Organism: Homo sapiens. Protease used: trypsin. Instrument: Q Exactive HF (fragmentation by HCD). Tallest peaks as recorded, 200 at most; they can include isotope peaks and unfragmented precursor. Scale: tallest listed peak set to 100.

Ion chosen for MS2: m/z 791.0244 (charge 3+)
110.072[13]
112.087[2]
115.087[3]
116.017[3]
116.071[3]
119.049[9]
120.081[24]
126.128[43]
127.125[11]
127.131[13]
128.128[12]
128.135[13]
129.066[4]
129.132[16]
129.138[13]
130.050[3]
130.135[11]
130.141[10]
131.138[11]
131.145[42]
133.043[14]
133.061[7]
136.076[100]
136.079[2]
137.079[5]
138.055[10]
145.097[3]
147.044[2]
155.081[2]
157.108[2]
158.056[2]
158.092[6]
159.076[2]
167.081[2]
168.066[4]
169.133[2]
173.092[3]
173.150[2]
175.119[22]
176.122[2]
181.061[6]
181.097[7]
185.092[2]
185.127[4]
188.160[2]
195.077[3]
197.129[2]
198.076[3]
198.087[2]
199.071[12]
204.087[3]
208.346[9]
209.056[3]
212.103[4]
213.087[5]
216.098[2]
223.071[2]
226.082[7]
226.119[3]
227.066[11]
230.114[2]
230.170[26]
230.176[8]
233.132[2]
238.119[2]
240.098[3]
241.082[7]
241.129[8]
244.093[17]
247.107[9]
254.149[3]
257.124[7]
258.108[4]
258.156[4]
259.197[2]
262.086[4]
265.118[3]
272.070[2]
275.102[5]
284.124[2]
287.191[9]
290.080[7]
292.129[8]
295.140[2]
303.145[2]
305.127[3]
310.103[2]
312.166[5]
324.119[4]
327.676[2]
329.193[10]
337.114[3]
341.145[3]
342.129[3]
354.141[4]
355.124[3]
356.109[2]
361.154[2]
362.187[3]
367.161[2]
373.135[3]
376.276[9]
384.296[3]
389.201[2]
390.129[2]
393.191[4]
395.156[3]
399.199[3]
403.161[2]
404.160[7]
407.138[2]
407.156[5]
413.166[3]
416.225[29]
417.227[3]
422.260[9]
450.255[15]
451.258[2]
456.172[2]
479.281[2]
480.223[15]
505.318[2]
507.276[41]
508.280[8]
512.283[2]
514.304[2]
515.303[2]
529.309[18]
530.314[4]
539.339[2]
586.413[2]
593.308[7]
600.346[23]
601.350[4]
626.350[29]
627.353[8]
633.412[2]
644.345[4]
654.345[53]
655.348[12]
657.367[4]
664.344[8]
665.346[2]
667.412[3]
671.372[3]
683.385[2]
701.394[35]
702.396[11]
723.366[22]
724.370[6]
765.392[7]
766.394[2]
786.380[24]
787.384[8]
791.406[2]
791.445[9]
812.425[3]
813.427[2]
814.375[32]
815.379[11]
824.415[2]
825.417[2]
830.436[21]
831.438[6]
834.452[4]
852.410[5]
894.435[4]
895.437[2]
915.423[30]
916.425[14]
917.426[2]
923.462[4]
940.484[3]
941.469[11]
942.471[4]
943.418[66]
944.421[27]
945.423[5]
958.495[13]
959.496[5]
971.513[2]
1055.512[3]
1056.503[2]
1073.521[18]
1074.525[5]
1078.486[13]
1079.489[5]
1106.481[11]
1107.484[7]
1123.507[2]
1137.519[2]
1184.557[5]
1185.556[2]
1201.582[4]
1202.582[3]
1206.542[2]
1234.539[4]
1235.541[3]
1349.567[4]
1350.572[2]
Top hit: [+229.1629]-GYGFC[+57.0215]EYQDQETALSAM[+15.9949]R [0.99]
Mods: a TMT 6/10/11-plex tag on the N-terminus, carbamidomethylation on C5 and oxidation on M17
Chemical formula: C98[13C]4H152N25[15N]O35S2
Monoisotopic mass: 2370.0459 Da
Error: +2.3 ppm
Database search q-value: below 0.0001
Neutral mass: 2370.051 Da
Order not shown by the fragments: A16-M17
Peak identities:
y1: 175.119
y3: 393.191
y4: 480.223
y5: 593.308
y6: 664.344
y7: 765.392
y8: 894.435
y10: 1137.519
b1: 287.191
b2: 450.255
b3: 507.276
b4: 654.345
b5: 814.375
b6: 943.418
b7: 1106.481
b8: 1234.539
b9: 1349.567
y1-H2O: 157.108
y1-NH3: 158.092
y2-CH4SO: 258.156
y2-NH3: 305.127
y3-CH4SO: 329.193
y4-CH4SO: 416.225
y5-CH4SO: 529.309
y6-CH4SO: 600.346
y7-CH4SO: 701.394
y8-CH4SO: 830.436
y9-CH4SO: 958.495
y10-CH4SO: 1073.521
y11-CH4SO: 1201.582
a1: 259.197
a2: 422.260
a3: 479.281
a4: 626.350
a5: 786.380
a6: 915.423
a7: 1078.486
a8: 1206.542
int DQE-H2O: 355.124
int DQE: 373.135
int YQD: 407.156
imm(R-NH3): 112.087
imm(F): 120.081
imm(C(cam)): 133.043
imm(Y): 136.076
whole tag: 230.170
reporter ion: 126.128
reporter ion: 127.125
reporter ion: 127.131
reporter ion: 128.128
reporter ion: 128.135
reporter ion: 129.132
reporter ion: 129.138
reporter ion: 130.135
reporter ion: 130.141
reporter ion: 131.138
reporter ion: 131.145
imm(Y) iso1: 137.079
y1 iso1: 176.122
y4-CH4SO iso1: 417.227
b2 iso1: 451.258
b3 iso1: 508.280
y5-CH4SO iso1: 530.314
y6-CH4SO iso1: 601.350
a4 iso1: 627.353
b4 iso1: 655.348
y6 iso1: 665.346
y7-CH4SO iso1: 702.396
y7 iso1: 766.394
a5 iso1: 787.384
b5 iso1: 815.379
y8-CH4SO iso1: 831.438
y8 iso1: 895.437
a6 iso1: 916.425
a6 iso2: 917.426
b6 iso1: 944.421
b6 iso2: 945.423
y9-CH4SO iso1: 959.496
y10-CH4SO iso1: 1074.525
a7 iso1: 1079.489
b7 iso1: 1107.484
y11-CH4SO iso1: 1202.582
b8 iso1: 1235.541
b9 iso1: 1350.572